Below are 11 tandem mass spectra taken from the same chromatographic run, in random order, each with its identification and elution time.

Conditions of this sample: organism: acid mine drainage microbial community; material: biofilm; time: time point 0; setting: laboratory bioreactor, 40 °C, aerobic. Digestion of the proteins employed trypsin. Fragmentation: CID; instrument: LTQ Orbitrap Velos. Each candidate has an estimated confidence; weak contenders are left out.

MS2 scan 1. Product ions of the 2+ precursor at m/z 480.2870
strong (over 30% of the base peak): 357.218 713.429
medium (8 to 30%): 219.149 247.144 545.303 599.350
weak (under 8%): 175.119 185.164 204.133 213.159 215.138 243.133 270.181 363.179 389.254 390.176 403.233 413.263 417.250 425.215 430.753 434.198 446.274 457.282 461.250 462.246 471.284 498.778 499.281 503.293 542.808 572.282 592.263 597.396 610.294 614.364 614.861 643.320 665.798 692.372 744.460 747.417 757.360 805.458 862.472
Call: VFPIGAVTR
Chance of being right: 0.95
Fragment assignments: y1 = 175.119 | a2 = 219.149 | b2 = 247.144 | y7^2+ = 357.218 | y8^2+ = 430.753 | y4 = 446.274 | b4 = 457.282 | precursor-H2O^2+ = 471.284 | y5 = 503.293 | y6-NH3 = 599.350 | y7 = 713.429
RT: 63.4 min

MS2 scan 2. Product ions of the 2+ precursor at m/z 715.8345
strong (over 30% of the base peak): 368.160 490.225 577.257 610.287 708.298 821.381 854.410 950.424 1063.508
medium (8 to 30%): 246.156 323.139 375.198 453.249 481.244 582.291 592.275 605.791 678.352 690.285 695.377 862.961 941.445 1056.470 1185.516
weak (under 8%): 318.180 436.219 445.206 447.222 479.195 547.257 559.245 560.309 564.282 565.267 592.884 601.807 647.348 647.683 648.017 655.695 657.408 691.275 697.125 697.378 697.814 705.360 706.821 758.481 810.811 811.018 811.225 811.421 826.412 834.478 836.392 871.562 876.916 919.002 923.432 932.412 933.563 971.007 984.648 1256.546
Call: YGFLEIMSDEAR
Chance of being right: 0.99
Fragment assignments: y2 = 246.156 | int(GFL) = 318.180 | b3 = 368.160 | y3 = 375.198 | int(GFLE) = 447.222 | a4 = 453.249 | b4 = 481.244 | y4 = 490.225 | y5-H2O = 559.245 | y5 = 577.257 | a5 = 582.291 | b5-H2O = 592.275 | y10^2+ = 605.791 | b5 = 610.287 | y6-H2O = 690.285 | y6-NH3 = 691.275 | b6-H2O = 705.360 | y6 = 708.298 | y7 = 821.381 | a7 = 826.412 | b7 = 854.410 | b8-H2O = 923.432 | y8-H2O = 932.412 | b8 = 941.445 | y8 = 950.424 | b9 = 1056.470 | y9 = 1063.508 | b10 = 1185.516 | b11 = 1256.546
RT: 89.6 min

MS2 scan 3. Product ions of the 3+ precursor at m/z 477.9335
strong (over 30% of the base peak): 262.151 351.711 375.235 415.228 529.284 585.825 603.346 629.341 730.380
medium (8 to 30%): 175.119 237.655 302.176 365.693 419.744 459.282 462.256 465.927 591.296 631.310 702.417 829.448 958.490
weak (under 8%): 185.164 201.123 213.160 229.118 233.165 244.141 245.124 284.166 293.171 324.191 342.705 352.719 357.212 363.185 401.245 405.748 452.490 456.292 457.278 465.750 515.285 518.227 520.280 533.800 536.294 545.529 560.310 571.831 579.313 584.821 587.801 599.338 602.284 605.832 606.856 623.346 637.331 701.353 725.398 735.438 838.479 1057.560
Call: KMEELVVEVLSR
Chance of being right: 0.99
Fragment assignments: y1 = 175.119 | int(LV-CO) = 185.164 | int(LS) = 201.123 | int(LV) = 213.160 | int(VE) = 229.118 | y4^2+ = 237.655 | y2-H2O = 244.141 | y2-NH3 = 245.124 | y2 = 262.151 | y5-H2O^2+ = 293.171 | y5^2+ = 302.176 | y6-H2O^2+ = 342.705 | y6^2+ = 351.711 | b6^2+ = 365.693 | y3 = 375.235 | y7^2+ = 401.245 | b7^2+ = 415.228 | y4-H2O = 456.292 | y4-NH3 = 457.278 | b4 = 518.227 | b9-H2O^2+ = 520.280 | b9^2+ = 529.284 | b10^2+ = 585.825 | y5 = 603.346 | b11^2+ = 629.341 | b5 = 631.310 | y6 = 702.417 | b6 = 730.380 | b7 = 829.448 | b8 = 958.490 | b9 = 1057.560
RT: 85.4 min

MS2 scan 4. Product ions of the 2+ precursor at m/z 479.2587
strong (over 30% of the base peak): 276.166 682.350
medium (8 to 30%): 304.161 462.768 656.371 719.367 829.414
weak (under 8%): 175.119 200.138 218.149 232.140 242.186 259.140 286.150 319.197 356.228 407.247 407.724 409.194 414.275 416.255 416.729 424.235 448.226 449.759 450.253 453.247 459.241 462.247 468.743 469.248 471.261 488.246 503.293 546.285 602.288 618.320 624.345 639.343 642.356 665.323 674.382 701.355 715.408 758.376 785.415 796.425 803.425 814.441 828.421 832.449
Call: KAGVNPDTR
Chance of being right: 0.99
Fragment assignments: y1 = 175.119 | b2 = 200.138 | y2-NH3 = 259.140 | y2 = 276.166 | b4 = 356.228 | b5-NH3 = 453.247 | y4 = 488.246 | y5 = 602.288 | b7-NH3 = 665.323 | b7 = 682.350 | y6 = 701.355 | y7 = 758.376 | y8 = 829.414
RT: 18.2 min

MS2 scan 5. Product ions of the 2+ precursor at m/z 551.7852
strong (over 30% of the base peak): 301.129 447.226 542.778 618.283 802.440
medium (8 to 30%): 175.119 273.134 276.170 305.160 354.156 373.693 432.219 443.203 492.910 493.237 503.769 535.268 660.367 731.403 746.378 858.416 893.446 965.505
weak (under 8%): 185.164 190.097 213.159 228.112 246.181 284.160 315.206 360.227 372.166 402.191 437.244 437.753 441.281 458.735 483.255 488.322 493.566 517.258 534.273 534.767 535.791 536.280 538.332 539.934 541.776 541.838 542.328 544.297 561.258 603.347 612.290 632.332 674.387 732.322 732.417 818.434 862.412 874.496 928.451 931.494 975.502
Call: HYAAGTLVDR
Chance of being right: 0.99
Fragment assignments: y1 = 175.119 | int(LV-CO) = 185.164 | int(LV) = 213.159 | a2 = 273.134 | b2 = 301.129 | b3-H2O = 354.156 | b3 = 372.166 | b4 = 443.203 | y9^2+ = 483.255 | precursor-H2O^2+ = 542.778 | y5 = 603.347 | y6 = 660.367 | y7 = 731.403 | y8 = 802.440 | b9 = 928.451 | y9 = 965.505
RT: 42.8 min

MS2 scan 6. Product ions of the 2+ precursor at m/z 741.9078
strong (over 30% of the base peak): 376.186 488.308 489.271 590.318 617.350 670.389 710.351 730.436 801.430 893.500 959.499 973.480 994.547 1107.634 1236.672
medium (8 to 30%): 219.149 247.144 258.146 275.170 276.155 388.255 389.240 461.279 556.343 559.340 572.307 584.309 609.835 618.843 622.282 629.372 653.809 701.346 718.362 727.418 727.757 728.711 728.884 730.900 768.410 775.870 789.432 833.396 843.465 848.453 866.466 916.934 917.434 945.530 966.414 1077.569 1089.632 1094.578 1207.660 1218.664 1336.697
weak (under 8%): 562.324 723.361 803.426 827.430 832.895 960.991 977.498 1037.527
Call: FVELTYLEVLEK
Chance of being right: 0.99
Fragment assignments: a2 = 219.149 | b2 = 247.144 | y2-H2O = 258.146 | y2 = 276.155 | b3 = 376.186 | y3 = 389.240 | a4 = 461.279 | y4 = 488.308 | b4 = 489.271 | a5 = 562.324 | b5-H2O = 572.307 | b5 = 590.318 | y10-H2O^2+ = 609.835 | y5 = 617.350 | y10^2+ = 618.843 | y6 = 730.436 | b7-H2O = 848.453 | b7 = 866.466 | y7 = 893.500 | b8-H2O = 977.498 | y8 = 994.547 | b9 = 1094.578 | y9 = 1107.634 | b10 = 1207.660 | y10-H2O = 1218.664 | y10 = 1236.672 | b11 = 1336.697
RT: 94.8 min

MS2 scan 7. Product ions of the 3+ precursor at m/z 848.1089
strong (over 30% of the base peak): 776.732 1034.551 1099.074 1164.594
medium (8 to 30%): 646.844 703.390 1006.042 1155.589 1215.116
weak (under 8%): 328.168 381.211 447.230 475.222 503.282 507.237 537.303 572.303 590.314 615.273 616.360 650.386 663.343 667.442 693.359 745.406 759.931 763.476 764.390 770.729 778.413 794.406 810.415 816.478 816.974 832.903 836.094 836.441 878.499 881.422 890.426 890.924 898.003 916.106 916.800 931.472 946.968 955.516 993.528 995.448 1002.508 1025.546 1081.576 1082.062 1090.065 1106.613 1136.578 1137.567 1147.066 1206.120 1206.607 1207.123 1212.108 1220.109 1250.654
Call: ITMEGTDYLILREEDILGVFSK
Chance of being right: 0.99
Fragment assignments: b3-H2O = 328.168 | y3 = 381.211 | a4 = 447.230 | b4 = 475.222 | y5 = 537.303 | y11^2+ = 646.844 | y6 = 650.386 | y12^2+ = 703.390 | y13^2+ = 759.931 | y7 = 763.476 | y20^3+ = 776.732 | y21^3+ = 810.415 | y14^2+ = 816.478 | y14^2+ 13C = 816.974 | y8 = 878.499 | b15-H2O^2+ = 881.422 | b15^2+ = 890.426 | b15^2+ 13C = 890.924 | y15^2+ = 898.003 | b16^2+ = 946.968 | y16^2+ = 955.516 | y17^2+ = 1006.042 | y18-H2O^2+ = 1025.546 | y18^2+ = 1034.551 | y19-H2O^2+ = 1090.065 | y19^2+ = 1099.074 | y10 = 1136.578 | y20-H2O^2+ = 1155.589 | y20^2+ = 1164.594 | y21-H2O^2+ = 1206.120 | y21-NH3^2+ = 1206.607 | y21^2+ = 1215.116
RT: 107.4 min

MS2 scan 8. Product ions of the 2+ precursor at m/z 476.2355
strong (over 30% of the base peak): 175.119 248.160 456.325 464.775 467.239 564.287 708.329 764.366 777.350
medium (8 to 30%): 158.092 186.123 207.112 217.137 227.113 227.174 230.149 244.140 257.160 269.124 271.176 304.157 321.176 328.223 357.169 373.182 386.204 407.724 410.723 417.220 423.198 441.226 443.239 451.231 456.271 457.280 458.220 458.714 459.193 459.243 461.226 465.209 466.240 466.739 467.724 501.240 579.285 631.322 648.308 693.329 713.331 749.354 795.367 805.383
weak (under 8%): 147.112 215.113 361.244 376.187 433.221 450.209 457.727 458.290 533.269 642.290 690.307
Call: SREQFER
Chance of being right: 0.95
Fragment assignments: y1-NH3 = 158.092 | y1 = 175.119 | b2-NH3 = 227.113 | b2 = 244.140 | y2 = 304.157 | b3 = 373.182 | y3-H2O = 433.221 | y3 = 451.231 | precursor-NH3^2+ = 467.724 | b4 = 501.240 | y4 = 579.285 | b5 = 648.308 | y5 = 708.329 | a6 = 749.354 | b6 = 777.350
RT: 27.7 min

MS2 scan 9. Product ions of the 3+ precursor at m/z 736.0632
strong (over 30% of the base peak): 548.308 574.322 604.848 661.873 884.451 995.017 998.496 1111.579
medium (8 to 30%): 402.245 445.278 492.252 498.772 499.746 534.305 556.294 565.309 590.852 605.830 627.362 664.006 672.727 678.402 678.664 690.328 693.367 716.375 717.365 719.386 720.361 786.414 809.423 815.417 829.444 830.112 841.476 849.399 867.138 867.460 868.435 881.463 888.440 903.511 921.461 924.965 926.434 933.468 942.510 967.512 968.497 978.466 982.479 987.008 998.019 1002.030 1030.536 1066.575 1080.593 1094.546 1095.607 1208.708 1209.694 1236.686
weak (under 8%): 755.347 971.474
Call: VIKPSVDQEVINFYENLAK
Chance of being right: 0.99
Fragment assignments: y4 = 445.278 | b9^2+ = 498.772 | y8^2+ = 499.746 | b10^2+ = 548.308 | y9^2+ = 556.294 | y5 = 574.322 | b11^2+ = 604.848 | y10^2+ = 605.830 | b12^2+ = 661.873 | y6-NH3 = 720.361 | b15^2+ = 881.463 | y7 = 884.451 | y16-NH3^2+ = 924.965 | y16^2+ = 933.468 | b17^2+ = 995.017 | y8 = 998.496 | b18^2+ = 1030.536 | y9-NH3 = 1094.546 | b10 = 1095.607 | y9 = 1111.579
RT: 96.7 min

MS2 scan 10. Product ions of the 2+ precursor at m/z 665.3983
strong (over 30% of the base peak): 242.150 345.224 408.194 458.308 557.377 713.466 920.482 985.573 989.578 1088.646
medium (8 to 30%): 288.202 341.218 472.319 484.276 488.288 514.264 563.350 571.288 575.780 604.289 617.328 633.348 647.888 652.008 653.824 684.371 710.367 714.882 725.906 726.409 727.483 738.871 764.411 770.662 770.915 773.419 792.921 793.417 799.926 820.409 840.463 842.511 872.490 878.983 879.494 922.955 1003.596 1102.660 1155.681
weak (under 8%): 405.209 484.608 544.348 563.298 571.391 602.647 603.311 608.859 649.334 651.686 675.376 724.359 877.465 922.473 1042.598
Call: IQVFEGVVIGLR
Chance of being right: 0.99
Fragment assignments: b2 = 242.150 | y2 = 288.202 | b3 = 341.218 | y3 = 345.224 | y4 = 458.308 | b4 = 488.288 | y5 = 557.377 | y11^2+ = 608.859 | b5 = 617.328 | y7 = 713.466 | b7 = 773.419 | y8 = 842.511 | b8 = 872.490 | b9 = 985.573 | y9 = 989.578 | b10 = 1042.598 | y10 = 1088.646 | b11 = 1155.681
RT: 90.9 min

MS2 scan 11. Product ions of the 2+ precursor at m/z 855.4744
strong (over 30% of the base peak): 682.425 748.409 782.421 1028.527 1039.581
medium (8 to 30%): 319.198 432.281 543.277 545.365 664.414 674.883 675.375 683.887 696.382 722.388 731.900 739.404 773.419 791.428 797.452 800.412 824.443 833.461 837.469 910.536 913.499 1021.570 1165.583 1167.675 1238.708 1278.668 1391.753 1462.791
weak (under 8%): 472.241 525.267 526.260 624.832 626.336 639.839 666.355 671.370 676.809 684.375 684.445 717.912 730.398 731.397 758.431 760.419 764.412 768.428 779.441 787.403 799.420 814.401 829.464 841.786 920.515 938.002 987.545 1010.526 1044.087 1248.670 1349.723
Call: TIEQAKELDHLLATK
Chance of being right: 0.99
Fragment assignments: y3 = 319.198 | y4 = 432.281 | b4 = 472.241 | b5-H2O = 525.267 | b5 = 543.277 | y5 = 545.365 | b11^2+ = 639.839 | y6-H2O = 664.414 | b6 = 671.370 | y12-H2O^2+ = 674.883 | y12-NH3^2+ = 675.375 | y6 = 682.425 | y12^2+ = 683.887 | b12^2+ = 696.382 | b13^2+ = 731.900 | y13-H2O^2+ = 739.404 | y13^2+ = 748.409 | b14-H2O^2+ = 773.419 | y7-H2O = 779.441 | b14^2+ = 782.421 | y7 = 797.452 | b7 = 800.412 | y8 = 910.536 | b8 = 913.499 | y9-H2O = 1021.570 | b9 = 1028.527 | y9 = 1039.581 | b10 = 1165.583 | y10 = 1167.675 | y11 = 1238.708 | b11 = 1278.668 | b12 = 1391.753 | b13 = 1462.791
RT: 68.1 min